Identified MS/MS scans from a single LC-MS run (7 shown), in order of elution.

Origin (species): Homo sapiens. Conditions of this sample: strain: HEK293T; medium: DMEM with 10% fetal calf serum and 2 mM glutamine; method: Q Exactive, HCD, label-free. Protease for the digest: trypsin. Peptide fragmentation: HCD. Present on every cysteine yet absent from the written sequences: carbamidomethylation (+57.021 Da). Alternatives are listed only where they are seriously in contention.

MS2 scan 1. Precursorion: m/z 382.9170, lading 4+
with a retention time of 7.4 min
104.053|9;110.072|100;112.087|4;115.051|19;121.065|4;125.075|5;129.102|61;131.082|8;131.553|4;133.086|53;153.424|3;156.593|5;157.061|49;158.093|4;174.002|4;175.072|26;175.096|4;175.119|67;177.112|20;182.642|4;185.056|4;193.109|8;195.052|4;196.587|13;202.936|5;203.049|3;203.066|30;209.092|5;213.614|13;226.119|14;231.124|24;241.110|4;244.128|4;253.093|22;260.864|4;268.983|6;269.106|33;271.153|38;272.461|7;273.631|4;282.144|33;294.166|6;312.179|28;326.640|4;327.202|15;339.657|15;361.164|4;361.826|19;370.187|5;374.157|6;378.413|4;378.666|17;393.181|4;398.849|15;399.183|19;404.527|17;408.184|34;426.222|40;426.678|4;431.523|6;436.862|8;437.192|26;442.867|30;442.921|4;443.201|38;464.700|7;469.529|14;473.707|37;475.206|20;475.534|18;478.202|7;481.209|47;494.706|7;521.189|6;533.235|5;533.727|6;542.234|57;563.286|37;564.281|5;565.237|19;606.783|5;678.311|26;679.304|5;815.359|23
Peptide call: SDDKHMHDHNHR
Match confidence: 99%
Assignments: imm. M = 104.05, imm. H = 110.07, imm. R-NH3 = 112.09, y2^2 = 156.59, y1-NH3 = 158.09, a2 = 175.07, y1 = 175.12, b2-H2O = 185.06, b2 = 203.07, y3^2 = 213.61, int. HM-CO = 241.11, int. DK = 244.13, int. HD = 253.09, int. HM = 269.11, y6^3 = 272.46, y4-NH3^2 = 273.63, y4^2 = 282.14, y2-H2O = 294.17, y2 = 312.18, y5^2 = 339.66, y8^3 = 361.83, parent-H2O^4 = 378.41, parent-NH3^4 = 378.67, y6-H2O^2 = 399.18, y9^3 = 404.53, y6^2 = 408.18, y3 = 426.22, y10^3 = 442.87, y10^3 iso1 = 443.20, y7-H2O^2 = 464.70, y7^2 = 473.71, y11^3 = 481.21, int. HMHD = 521.19, y8-H2O^2 = 533.24, y8-NH3^2 = 533.73, y8^2 = 542.23, y4 = 563.29, b5-H2O = 565.24, y5 = 678.31, y6 = 815.36

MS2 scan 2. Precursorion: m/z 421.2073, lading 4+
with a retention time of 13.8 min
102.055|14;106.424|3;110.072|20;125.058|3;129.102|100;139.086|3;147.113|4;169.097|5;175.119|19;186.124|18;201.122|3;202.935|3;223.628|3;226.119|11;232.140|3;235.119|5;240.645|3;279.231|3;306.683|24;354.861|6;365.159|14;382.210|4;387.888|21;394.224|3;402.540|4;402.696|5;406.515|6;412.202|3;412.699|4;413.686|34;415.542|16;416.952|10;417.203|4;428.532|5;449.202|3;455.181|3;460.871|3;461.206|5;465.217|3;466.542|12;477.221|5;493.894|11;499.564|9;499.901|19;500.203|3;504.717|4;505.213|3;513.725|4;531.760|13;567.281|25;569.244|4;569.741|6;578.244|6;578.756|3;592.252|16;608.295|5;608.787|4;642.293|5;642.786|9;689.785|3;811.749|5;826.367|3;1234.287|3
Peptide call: GKVNKEEAPHDCAAR
Match confidence: 99%
Assignments: imm. E = 102.06, imm. H = 110.07, b2-NH3 = 169.10, y1 = 175.12, b2 = 186.12, y6^2 = 365.16, b4-NH3 = 382.21, b11^3 = 402.54, y7^2 = 413.69, parent-NH3^4 = 416.95, parent-NH3^4 iso1 = 417.20, y11^3 = 428.53, y8^2 = 449.20, y12^3 = 466.54, y4 = 477.22, y13^3 = 499.56, y9-H2O^2 = 504.72, y9-NH3^2 = 505.21, y9^2 = 513.73, y10-H2O^2 = 569.24, y10-NH3^2 = 569.74, y10^2 = 578.24, y5 = 592.25, y11^2 = 642.29, y7 = 826.37

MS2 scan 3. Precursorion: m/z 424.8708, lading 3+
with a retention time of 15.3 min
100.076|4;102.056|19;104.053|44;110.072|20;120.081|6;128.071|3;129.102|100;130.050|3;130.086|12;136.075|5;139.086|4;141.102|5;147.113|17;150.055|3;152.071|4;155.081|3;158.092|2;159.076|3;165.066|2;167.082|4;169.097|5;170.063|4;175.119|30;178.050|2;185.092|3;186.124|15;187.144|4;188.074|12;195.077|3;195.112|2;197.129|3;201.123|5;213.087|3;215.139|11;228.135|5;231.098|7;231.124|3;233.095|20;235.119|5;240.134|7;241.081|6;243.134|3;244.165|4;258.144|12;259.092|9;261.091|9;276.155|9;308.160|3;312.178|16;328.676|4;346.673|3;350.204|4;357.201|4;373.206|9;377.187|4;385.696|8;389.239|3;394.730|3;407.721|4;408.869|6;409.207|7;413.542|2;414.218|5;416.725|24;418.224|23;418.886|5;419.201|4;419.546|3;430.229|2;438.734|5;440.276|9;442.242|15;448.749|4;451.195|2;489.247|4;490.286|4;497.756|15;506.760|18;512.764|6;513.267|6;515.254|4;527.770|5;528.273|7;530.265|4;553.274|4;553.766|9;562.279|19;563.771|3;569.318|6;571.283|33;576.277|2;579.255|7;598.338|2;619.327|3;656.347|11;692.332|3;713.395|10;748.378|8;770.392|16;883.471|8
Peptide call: MEELNSEKHR
Match confidence: 99%
Assignments: imm. E = 102.06, imm. M = 104.05, imm. H = 110.07, y1-NH3 = 158.09, y1 = 175.12, a2 = 233.10, b2 = 261.09, y4-H2O^2 = 276.16, y2 = 312.18, y5^2 = 328.68, y6-NH3^2 = 377.19, y6^2 = 385.70, parent-NH3^3 = 419.20, y3 = 440.28, y7^2 = 442.24, y8-H2O^2 = 497.76, y8^2 = 506.76, y9-H2O^2 = 562.28, y4 = 569.32, y9^2 = 571.28, y5 = 656.35, y6 = 770.39, y7 = 883.47

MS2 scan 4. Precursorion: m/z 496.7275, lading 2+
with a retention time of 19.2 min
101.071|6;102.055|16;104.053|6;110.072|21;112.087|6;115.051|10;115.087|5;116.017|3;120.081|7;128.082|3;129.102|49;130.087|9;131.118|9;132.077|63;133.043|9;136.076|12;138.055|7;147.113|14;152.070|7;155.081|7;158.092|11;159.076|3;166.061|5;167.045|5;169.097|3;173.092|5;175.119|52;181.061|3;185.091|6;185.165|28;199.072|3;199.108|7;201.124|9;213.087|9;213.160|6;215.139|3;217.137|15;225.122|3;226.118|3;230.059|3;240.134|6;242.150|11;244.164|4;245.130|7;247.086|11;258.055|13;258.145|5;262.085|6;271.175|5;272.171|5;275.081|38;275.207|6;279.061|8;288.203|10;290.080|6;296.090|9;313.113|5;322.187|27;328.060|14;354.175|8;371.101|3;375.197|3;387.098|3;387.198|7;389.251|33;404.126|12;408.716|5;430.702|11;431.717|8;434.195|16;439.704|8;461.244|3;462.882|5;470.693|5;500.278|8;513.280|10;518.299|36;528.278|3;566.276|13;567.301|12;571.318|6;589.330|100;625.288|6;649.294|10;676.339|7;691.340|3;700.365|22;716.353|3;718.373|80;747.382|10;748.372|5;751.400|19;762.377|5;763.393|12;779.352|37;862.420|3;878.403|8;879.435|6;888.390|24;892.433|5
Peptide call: NCEAETLR
Match confidence: 99%
Assignments: imm. E = 102.06, imm. R-NH3 = 112.09, imm. C(cam) = 133.04, y1-NH3 = 158.09, y1 = 175.12, a2 = 247.09, b2-NH3 = 258.06, y2-NH3 = 271.18, b2 = 275.08, y2 = 288.20, b3-NH3 = 387.10, y3 = 389.25, b3 = 404.13, y7-H2O^2 = 430.70, y7^2 = 439.70, y4-H2O = 500.28, y4 = 518.30, y5-H2O = 571.32, y5 = 589.33, y6-H2O = 700.37, y6 = 718.37, y7 = 878.40

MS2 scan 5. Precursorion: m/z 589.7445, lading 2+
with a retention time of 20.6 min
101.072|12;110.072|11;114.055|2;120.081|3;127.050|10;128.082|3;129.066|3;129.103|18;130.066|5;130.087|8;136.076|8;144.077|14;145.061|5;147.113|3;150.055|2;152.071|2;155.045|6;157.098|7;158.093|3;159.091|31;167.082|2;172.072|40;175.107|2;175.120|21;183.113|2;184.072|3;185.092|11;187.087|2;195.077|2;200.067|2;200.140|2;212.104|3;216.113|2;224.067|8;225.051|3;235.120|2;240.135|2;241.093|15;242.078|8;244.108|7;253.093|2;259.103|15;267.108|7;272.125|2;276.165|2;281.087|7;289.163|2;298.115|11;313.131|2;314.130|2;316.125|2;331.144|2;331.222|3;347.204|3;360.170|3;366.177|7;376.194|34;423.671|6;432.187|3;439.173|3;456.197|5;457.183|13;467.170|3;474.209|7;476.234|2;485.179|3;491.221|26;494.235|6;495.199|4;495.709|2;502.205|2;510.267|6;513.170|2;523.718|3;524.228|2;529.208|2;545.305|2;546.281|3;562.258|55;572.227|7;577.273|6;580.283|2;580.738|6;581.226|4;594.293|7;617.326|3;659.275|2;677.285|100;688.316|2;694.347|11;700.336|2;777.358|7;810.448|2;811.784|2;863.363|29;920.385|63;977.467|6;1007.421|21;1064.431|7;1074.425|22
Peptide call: NGSGWDADSNR
Match confidence: 99%
Assignments: int. GS-H2O = 127.05, a2 = 144.08, int. GS = 145.06, b2-NH3 = 155.05, y1-NH3 = 158.09, imm. W = 159.09, b2 = 172.07, y1 = 175.12, int. GW-CO = 216.11, b3-H2O = 241.09, b3-NH3 = 242.08, int. GW = 244.11, b3 = 259.10, y2 = 289.16, b4-H2O = 298.12, b4 = 316.13, y3 = 376.19, y7-NH3^2 = 423.67, y7^2 = 432.19, a5 = 474.21, b5-NH3 = 485.18, y4 = 491.22, b5 = 502.21, y10-H2O^2 = 523.72, y5 = 562.26, parent-H2O^2 = 580.74, parent-NH3^2 = 581.23, y6-H2O = 659.28, y6 = 677.29, y7 = 863.36, y8 = 920.39, y9 = 1007.42, y10 = 1064.43

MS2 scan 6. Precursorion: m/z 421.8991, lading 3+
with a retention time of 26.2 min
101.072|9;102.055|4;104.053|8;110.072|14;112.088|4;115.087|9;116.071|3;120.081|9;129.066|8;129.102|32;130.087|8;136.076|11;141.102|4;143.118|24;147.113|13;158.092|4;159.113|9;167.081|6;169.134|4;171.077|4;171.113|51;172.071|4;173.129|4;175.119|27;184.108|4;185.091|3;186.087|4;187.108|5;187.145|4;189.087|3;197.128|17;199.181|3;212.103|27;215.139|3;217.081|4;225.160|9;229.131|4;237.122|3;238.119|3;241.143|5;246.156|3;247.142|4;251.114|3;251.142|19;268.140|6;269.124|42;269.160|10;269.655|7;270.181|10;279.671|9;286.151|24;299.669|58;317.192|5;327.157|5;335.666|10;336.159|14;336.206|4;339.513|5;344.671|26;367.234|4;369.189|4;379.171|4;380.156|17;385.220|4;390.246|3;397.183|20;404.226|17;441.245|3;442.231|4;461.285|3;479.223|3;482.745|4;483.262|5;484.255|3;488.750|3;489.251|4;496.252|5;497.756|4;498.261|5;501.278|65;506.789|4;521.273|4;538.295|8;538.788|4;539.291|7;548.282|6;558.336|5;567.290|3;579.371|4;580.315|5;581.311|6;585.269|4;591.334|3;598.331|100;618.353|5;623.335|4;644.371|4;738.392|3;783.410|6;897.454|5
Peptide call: VAVPNGQPPSAAR
Match confidence: 99%
Assignments: imm. Q = 101.07, imm. R-NH3 = 112.09, a2 = 143.12, y1-NH3 = 158.09, int. PS-H2O = 167.08, int. VP-CO = 169.13, b2 = 171.11, int. NG = 172.07, y1 = 175.12, int. PN-CO = 184.11, int. PS = 185.09, int. GQ = 186.09, int. VP = 197.13, int. PN = 212.10, y2-NH3 = 229.13, y2 = 246.16, y5^2 = 251.14, int. PNG = 269.12, b3 = 270.18, y6^2 = 299.67, y3 = 317.19, b4 = 367.23, int. PNGQ = 397.18, y4 = 404.23, y5-NH3 = 484.26, y10-H2O^2 = 488.75, y10-H2O^2 iso1 = 489.25, y10^2 = 497.76, y10^2 iso1 = 498.26, y5 = 501.28, b6-NH3 = 521.27, b6 = 538.30, y6-H2O = 580.32, y6 = 598.33, y8 = 783.41, y9 = 897.45

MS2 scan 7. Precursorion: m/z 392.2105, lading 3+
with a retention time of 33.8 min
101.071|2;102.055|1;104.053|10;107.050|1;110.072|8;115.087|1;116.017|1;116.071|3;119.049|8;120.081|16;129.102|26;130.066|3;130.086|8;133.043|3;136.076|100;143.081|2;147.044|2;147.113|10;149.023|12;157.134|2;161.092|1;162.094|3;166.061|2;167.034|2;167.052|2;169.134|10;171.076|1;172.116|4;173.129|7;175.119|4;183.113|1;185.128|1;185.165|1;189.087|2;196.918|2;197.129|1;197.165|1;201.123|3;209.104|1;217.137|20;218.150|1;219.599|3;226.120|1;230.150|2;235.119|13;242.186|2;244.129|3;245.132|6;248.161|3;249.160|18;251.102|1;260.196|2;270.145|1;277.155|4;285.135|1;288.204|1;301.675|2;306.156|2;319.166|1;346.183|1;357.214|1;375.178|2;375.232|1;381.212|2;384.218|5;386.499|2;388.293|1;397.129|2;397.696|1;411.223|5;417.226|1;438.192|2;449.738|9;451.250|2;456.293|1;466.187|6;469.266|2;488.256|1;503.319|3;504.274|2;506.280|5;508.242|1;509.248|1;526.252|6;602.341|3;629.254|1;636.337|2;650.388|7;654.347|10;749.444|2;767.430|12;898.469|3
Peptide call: YLMLKDYTK
Match confidence: 99%
Assignments: imm. M = 104.05, y2-NH3^2 = 116.07, y1-H2O = 129.10, y1-NH3 = 130.09, imm. Y = 136.08, y1 = 147.11, int. LM-CO = 217.14, y2-H2O = 230.15, int. LK = 242.19, int. KD = 244.13, int. LM = 245.13, y2 = 248.16, a2 = 249.16, b2 = 277.16, y5-NH3^2 = 319.17, int. LKD = 357.21, y6^2 = 384.22, y3 = 411.22, y7^2 = 449.74, int. MLKD = 488.26, y8^2 = 506.28, y4-H2O = 508.24, y4 = 526.25, y5-H2O = 636.34, y5 = 654.35, y6 = 767.43, y7 = 898.47